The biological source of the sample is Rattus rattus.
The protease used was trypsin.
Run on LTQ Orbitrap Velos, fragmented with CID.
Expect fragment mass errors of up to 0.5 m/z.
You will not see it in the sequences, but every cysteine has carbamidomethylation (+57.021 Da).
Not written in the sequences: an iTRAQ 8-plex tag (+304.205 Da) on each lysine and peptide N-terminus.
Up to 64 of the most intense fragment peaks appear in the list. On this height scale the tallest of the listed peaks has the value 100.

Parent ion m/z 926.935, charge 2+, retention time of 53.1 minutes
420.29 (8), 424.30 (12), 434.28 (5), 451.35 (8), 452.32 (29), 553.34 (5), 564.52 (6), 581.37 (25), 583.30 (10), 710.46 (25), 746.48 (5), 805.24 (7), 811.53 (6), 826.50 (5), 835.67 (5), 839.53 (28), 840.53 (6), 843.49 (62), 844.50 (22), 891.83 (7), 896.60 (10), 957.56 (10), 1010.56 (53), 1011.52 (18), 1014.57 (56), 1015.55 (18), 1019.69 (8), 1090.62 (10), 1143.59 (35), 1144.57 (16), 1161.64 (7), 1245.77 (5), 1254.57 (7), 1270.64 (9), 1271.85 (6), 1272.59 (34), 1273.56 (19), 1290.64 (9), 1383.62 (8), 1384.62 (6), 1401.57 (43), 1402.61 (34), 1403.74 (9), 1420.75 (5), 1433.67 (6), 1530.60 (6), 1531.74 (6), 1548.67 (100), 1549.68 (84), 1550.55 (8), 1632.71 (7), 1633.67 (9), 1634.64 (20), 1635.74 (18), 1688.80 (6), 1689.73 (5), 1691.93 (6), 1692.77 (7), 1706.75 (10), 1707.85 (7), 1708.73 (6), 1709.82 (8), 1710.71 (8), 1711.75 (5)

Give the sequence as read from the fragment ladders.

The precursor ion (m/z 926.935, charge 2+) has a neutral mass of 1851.855 Da.

y ions read from the C-terminal end; the starting point is water plus a proton (19.018):
y? 420.29: +401.27 = an unresolved gap
y? 583.30: +163.01 = Y
y? 746.48: +163.18 = Y
y? 843.49: +97.01 = P
y? 957.56: +114.07 = N
y? 1014.57: +57.01 = G
y? 1143.59: +129.02 = E
y? 1272.59: +129.00 = E
y? 1401.57: +128.98 = E
From the final y ion to the full peptide (MH+): 451.29 = F with the terminal +304.21

From a start of one proton (1.007), the b ions read from the N-terminal end:
b1 452.32: +451.31 = F with the terminal +304.21
b2 581.37: +129.05 = E
b3 710.46: +129.09 = E
b4 839.53: +129.07 = E
b5 896.60: +57.07 = G
b6 1010.56: +113.96 = N
b8 1270.64: +260.08 = tentatively E + M, or F + L/I, or L/I + M(+15.99), or P + Y, order unknown
b9 1433.67: +163.03 = Y
What is left from the last b ion to MH+ less water: 401.18 = an unresolved gap

Sequence with mass gaps: FEEEGNPYY[401.27].

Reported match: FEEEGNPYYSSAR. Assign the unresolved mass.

- SSAR: calculated 401.202, observed 401.27
Peptide mass: 1851.858 Da (calculated).

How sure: 99%
Explained peaks:
y4: 420.29
y5: 583.30
y6: 746.48
y7: 843.49
y8: 957.56
y9: 1014.57
y10: 1143.59
y11: 1272.59
y12: 1401.57
b1: 452.32
b2: 581.37
b3: 710.46
b4: 839.53
b5: 896.60
b6: 1010.56
b8: 1270.64
b9: 1433.67
y7-NH3: 826.50
y11-H2O: 1254.57
y12-H2O: 1383.62
b7-NH3: 1090.62
a1: 424.30
a2: 553.34
a4: 811.53
b4 isotope: 840.53
y7 isotope: 844.50
b6 isotope: 1011.52
y9 isotope: 1015.55
y10 isotope: 1144.57
y11 isotope: 1273.56
y12 isotope: 1402.61